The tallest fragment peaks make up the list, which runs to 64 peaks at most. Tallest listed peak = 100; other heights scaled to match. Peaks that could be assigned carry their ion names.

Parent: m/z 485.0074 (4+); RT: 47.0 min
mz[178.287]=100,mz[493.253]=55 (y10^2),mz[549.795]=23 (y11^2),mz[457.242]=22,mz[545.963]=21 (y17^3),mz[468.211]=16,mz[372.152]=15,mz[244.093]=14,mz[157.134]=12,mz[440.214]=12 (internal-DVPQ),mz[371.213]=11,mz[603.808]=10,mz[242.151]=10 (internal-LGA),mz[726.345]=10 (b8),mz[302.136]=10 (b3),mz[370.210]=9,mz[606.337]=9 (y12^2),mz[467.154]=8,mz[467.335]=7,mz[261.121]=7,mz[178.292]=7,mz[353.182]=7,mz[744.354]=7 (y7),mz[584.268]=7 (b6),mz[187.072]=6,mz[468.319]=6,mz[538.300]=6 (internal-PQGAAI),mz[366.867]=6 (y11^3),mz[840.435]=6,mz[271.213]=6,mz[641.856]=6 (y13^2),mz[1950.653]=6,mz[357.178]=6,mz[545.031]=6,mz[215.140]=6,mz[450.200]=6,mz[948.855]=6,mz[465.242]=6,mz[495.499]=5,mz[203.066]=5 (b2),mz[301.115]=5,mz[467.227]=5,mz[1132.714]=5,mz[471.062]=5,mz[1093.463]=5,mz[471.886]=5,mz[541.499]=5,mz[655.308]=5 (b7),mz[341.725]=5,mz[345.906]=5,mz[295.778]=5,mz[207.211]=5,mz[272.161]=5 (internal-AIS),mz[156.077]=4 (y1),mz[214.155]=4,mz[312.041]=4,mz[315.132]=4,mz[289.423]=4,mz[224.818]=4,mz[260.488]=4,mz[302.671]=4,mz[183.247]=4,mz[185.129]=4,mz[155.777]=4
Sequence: SDVPQGAAILGAISGAHHVH
Confidence in the match: good, 90%
Other contenders: none
Formula: C84H133N27O26; Calculated monoisotopic mass: 1935.9915 Da; Explained intensity: 32%; Backbone bonds with an ion: 9 of 19; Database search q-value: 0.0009; From protein: Fructose-bisphosphate aldolase class 2 (fbaA, P0AB72); Position in protein: 76-95; Protein's organism: Escherichia coli; Specificity: one end was not made by the enzyme

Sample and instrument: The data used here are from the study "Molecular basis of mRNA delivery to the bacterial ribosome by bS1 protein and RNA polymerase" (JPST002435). Taxon: Escherichia coli. The sample: fraction: peptide SEC fraction 8. Protease for the digest: trypsin. The peptide ions were fragmented by HCD; the mass spectrometer was Orbitrap Fusion Lumos.